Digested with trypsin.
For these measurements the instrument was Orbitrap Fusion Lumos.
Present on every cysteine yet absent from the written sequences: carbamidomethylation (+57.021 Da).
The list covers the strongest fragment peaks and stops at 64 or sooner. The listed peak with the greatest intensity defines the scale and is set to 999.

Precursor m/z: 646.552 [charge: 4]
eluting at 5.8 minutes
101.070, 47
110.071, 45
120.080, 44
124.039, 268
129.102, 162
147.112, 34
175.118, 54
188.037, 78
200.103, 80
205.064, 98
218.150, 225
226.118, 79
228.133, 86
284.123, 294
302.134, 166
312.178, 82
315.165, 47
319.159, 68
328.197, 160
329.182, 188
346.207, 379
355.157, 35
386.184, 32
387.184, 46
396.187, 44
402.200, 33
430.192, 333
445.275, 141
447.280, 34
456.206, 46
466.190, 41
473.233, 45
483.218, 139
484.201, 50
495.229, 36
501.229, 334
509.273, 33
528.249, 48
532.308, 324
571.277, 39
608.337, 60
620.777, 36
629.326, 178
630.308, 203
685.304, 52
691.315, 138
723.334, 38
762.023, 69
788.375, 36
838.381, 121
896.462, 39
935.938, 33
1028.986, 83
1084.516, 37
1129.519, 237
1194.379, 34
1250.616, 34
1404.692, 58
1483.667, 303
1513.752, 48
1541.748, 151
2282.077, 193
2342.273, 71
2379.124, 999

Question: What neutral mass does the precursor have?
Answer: (m/z − 1.00728) × 4 = 2582.179 Da.

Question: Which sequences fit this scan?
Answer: GM(ox)PPQSVVCKPQEPGHFYSEHR (prob. 99%)

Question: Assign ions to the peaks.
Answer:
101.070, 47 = immonium Q
110.071, 45 = immonium H
120.080, 44 = immonium F
124.039, 268 = unassigned
129.102, 162 = unassigned
147.112, 34 = unassigned
175.118, 54 = y1
188.037, 78 = unassigned
200.103, 80 = unassigned
205.064, 98 = b2
218.150, 225 = unassigned
226.118, 79 = unassigned
228.133, 86 = unassigned
284.123, 294 = internal EPG
302.134, 166 = unassigned
312.178, 82 = y2
315.165, 47 = internal QSV
319.159, 68 = unassigned
328.197, 160 = unassigned
329.182, 188 = unassigned
346.207, 379 = unassigned
355.157, 35 = unassigned
386.184, 32 = internal CKP
387.184, 46 = unassigned
396.187, 44 = unassigned
402.200, 33 = unassigned
430.192, 333 = unassigned
445.275, 141 = unassigned
447.280, 34 = unassigned
456.206, 46 = unassigned
466.190, 41 = unassigned
473.233, 45 = unassigned
483.218, 139 = unassigned
484.201, 50 = unassigned
495.229, 36 = y12^3
501.229, 334 = unassigned
509.273, 33 = internal PPQSV
528.249, 48 = y4
532.308, 324 = unassigned
571.277, 39 = y19^4
608.337, 60 = internal PPQSVV
620.777, 36 = y10-H2O^2
629.326, 178 = unassigned
630.308, 203 = unassigned
685.304, 52 = y11-NH3^2
691.315, 138 = y5
723.334, 38 = unassigned
762.023, 69 = unassigned
788.375, 36 = unassigned
838.381, 121 = y6
896.462, 39 = unassigned
935.938, 33 = y15^2
1028.986, 83 = y17^2
1084.516, 37 = unassigned
1129.519, 237 = y9
1194.379, 34 = unassigned
1250.616, 34 = unassigned
1404.692, 58 = unassigned
1483.667, 303 = y12
1513.752, 48 = unassigned
1541.748, 151 = unassigned
2282.077, 193 = y19
2342.273, 71 = unassigned
2379.124, 999 = y20